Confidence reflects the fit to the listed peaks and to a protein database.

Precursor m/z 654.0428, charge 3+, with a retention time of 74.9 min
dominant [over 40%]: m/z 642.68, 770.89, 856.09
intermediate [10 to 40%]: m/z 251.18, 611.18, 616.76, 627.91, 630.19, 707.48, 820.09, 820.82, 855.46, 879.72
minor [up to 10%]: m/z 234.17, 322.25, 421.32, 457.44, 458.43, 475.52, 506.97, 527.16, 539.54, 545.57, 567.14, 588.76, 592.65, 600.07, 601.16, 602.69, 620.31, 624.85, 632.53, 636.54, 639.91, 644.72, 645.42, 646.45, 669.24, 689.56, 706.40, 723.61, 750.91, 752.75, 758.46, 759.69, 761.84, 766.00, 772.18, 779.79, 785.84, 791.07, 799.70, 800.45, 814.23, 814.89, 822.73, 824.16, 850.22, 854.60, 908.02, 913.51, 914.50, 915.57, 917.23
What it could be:
1. LHAVPSQGLWLLGLRDGK, probability 90%
Elemental formula: C90H146N26O23; Mass error: +0.6 ppm; Explained intensity: 31%; Bonds covered: 6 of 17; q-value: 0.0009; From protein: Tripartite motif-containing protein 72 (Trim72, Q1XH17); Location: 372-389; Taxon: Mus musculus
Fragment matches:
- 251.18: b2
- 322.25: b3
- 421.32: b4
- 616.76: y17³⁺
- 645.42: y6
- 646.45: y6 13C
- 758.46: y7
- 770.89: y14²⁺
- 820.09: y15²⁺
- 855.46: y16²⁺

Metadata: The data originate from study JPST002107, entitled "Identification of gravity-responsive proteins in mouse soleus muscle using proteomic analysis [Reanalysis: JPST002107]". The origin of the sample is Mus musculus. Proteins were proteolysed with trypsin. For these measurements the instrument was LTQ Orbitrap Elite and fragmentation was done by CID. Fragments were measured at unit resolution, so match them within 0.5 m/z.